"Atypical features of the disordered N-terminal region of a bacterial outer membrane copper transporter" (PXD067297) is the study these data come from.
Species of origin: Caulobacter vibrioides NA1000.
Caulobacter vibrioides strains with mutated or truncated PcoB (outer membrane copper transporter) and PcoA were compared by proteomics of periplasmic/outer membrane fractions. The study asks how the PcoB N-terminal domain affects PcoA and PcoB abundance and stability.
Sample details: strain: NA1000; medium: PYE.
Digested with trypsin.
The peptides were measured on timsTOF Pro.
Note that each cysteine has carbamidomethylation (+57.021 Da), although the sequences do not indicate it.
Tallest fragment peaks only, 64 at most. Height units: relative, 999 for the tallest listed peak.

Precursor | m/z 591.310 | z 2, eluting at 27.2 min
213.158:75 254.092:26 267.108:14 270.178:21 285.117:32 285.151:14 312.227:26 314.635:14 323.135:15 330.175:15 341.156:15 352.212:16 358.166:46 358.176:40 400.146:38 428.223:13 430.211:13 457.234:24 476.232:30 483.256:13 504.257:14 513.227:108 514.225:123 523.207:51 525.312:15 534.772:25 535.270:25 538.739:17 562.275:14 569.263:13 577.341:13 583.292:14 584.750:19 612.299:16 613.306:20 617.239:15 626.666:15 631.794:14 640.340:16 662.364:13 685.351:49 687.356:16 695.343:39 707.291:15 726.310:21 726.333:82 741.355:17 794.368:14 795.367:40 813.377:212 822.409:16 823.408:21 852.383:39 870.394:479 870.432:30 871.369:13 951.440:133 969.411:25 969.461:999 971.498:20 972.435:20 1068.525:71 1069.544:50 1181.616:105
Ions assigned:
y2 +HE	285.117
y3 +D	400.146
y4 +I	513.227
y5 +V	612.299
y6 +N	726.333
y7 +S	813.377
y8 +G	870.394
y9 +V	969.461
y10 +V	1068.525
y10++	534.772
b2 +IV	213.158
b3 +V	312.227
y2-H2O	267.108
y7-H2O	795.367
y8-H2O	852.383
y9-H2O	951.440
y9-H2O++	476.232
precursor	1181.616
y10++ isotope	535.270
Assignment: IVVGSNVIDHE [0.99]
Modified residues: none; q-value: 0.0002; Protein match: NTF2 superfamily protein (CCNA_02028, A0A0H3C8T1); Observed mass: 1180.605 Da; Residues the ladder does not order: H10-E11